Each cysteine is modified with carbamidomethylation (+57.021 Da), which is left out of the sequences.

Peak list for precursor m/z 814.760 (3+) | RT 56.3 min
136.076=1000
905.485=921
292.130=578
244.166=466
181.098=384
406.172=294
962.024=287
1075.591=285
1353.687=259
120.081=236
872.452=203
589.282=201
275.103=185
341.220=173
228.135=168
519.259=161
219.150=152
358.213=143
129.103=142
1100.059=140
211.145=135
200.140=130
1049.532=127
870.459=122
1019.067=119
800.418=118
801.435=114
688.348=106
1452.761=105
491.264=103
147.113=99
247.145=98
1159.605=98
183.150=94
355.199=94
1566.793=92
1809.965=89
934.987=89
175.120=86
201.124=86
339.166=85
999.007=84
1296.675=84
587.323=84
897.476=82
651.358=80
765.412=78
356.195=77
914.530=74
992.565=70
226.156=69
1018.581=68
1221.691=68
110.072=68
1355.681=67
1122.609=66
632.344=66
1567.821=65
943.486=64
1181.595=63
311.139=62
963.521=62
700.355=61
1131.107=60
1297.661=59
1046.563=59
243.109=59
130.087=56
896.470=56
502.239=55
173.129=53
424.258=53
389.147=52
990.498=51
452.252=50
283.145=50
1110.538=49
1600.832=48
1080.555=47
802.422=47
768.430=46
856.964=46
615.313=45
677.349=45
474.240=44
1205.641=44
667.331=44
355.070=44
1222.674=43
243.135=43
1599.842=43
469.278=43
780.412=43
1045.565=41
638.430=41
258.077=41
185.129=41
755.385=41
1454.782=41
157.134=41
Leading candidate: YQNLLPLFVGHNMLLVSEEPK with an M+1 precursor
Confidence: highly likely, 90%
PTMs: none; Chemical formula: C113H177N27O31S; Share of listed intensity explained: 70%; Bonds covered: 17 of 20; From protein: Large ribosomal subunit protein uL10m (MRPL10, Q7Z7H8); Position in protein: 140-160; Precursor neutral mass: 2441.258 Da (M+1 peak); Stretches of unproven order: Y1-Q2, S17-E19
Peak annotations:
m/z 110.072: immonium H
m/z 120.081: immonium F
m/z 129.103: y1-H2O
m/z 130.087: y1-NH3
m/z 136.076: immonium Y
m/z 147.113: y1
m/z 183.150: internal LP-CO
m/z 200.140: internal NL-CO
m/z 211.145: internal LP
m/z 219.150: internal FV-CO
m/z 226.156: y2-H2O
m/z 228.135: internal NL
m/z 243.109: internal QN
m/z 244.166: y2
m/z 247.145: internal FV
m/z 275.103: b2-NH3
m/z 292.130: b2
m/z 341.220: internal NLL
m/z 355.199: y3-H2O
m/z 356.195: internal QNL
m/z 358.213: internal PLF
m/z 389.147: b3-NH3
m/z 406.172: b3
m/z 469.278: internal QNLL
m/z 491.264: a4
m/z 502.239: b4-NH3
m/z 519.259: b4
m/z 589.282: y5
m/z 615.313: b5-NH3
m/z 632.344: b5
m/z 677.349: y12^2+
m/z 688.348: y6
m/z 755.385: b13-H2O^2+
m/z 800.418: y14^2+
m/z 801.435: y7
m/z 856.964: y15^2+
m/z 896.470: y16-H2O^2+
m/z 905.485: y16^2+
m/z 914.530: y8
m/z 962.024: y17^2+
m/z 1018.581: y18^2+
m/z 1045.565: y9
m/z 1046.563: y9 iso1
m/z 1075.591: y19^2+
m/z 1131.107: y20-NH3^2+
m/z 1159.605: y10
m/z 1296.675: y11
m/z 1353.687: y12
m/z 1452.761: y13
m/z 1599.842: y14
m/z 1600.832: y14 iso1
m/z 1809.965: y16

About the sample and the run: Sample species: Homo sapiens. Enzyme used for proteolysis: trypsin. These are HCD spectra.